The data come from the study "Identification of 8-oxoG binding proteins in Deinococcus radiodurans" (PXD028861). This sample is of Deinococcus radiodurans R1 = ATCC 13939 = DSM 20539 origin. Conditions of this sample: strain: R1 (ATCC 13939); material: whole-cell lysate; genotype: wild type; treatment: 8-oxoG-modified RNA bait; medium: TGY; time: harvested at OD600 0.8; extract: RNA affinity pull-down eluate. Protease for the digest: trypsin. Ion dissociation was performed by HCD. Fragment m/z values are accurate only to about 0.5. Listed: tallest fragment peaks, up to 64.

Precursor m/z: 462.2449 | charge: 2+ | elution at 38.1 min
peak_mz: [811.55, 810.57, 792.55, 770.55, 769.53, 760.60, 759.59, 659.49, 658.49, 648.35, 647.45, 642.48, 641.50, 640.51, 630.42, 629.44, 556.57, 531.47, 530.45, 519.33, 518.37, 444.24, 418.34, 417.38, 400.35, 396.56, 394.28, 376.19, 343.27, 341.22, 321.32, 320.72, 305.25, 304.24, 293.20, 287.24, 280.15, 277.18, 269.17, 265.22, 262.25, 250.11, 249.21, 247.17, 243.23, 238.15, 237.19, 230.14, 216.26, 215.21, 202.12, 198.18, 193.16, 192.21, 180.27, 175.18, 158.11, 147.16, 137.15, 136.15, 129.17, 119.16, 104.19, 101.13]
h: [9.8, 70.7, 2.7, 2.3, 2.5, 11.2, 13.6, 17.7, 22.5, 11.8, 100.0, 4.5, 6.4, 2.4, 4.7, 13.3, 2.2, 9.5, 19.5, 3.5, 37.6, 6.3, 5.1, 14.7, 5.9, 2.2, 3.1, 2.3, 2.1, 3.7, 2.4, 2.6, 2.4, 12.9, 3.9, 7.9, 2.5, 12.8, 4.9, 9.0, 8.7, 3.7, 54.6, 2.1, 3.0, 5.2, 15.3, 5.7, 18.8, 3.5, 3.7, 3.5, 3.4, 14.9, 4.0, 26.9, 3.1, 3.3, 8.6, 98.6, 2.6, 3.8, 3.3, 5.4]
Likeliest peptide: IYETLER
Confidence: 0.95
Close rivals: nothing close
Modified residues: none
Molecular formula: C41H66N10O14
Backbone bonds with an ion: 6 of 6
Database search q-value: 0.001
Taxon: Deinococcus radiodurans
Stretches of unproven order: none
What each peak is: 136.15: immonium Y; 158.11: y1-17; 175.18: y1; 249.21: a2; 277.18: b2; 287.24: y2-17; 304.24: y2; 400.35: y3-17; 417.38: y3; 418.34: y3 isotope; 518.37: y4; 519.33: y4 isotope; 629.44: y5-18; 647.45: y5; 648.35: y5 isotope; 792.55: y6-18; 810.57: y6; 811.55: y6 isotope